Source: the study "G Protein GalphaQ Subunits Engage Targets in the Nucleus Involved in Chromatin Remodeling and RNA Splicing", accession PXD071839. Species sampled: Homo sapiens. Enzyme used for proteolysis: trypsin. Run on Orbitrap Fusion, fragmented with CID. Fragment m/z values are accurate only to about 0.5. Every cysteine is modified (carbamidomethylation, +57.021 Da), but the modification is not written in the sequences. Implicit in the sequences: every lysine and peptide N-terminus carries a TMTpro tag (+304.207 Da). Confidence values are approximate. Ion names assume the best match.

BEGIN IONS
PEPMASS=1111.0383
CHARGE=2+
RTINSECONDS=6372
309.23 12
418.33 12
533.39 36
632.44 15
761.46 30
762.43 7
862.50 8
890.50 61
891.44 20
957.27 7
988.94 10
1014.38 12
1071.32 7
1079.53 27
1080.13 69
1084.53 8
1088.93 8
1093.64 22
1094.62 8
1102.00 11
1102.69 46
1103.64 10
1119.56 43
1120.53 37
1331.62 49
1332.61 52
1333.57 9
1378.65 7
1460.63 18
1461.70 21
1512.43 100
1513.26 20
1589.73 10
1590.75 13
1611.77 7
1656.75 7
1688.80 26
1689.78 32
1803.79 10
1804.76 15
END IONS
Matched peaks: 1119.56: y10 | 1331.62: y12 | 1460.63: y13 | 1589.73: y14 | 1688.80: y15 | 1803.79: y16 | 418.33: b1 | 533.39: b2 | 632.44: b3 | 761.46: b4 | 890.50: b5 | 1461.70: b11 | 1084.53: b7-18 | 862.50: a5 | 1102.00: precursor-18(2+) | 762.43: b4 M+1 | 891.44: b5 M+1 | 1120.53: y10 M+1 | 1689.78: y15 M+1
Proposed sequence: LDVEEPDSANSSFYSTR
Estimated confidence: 90%
Other possibilities: none in contention
Mods: only the fixed ones
Molecular formula: C89[13C]7H146N22[15N]2O36
Matched intensity: 49%
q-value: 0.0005
Protein match: Nuclear mitotic apparatus protein 1 (NUMA1, Q14980)
Protein's organism: Homo sapiens
Observed mass: 2220.062 Da
Order not fixed by the main ion series: P6-D7, S8-S11, S12-R17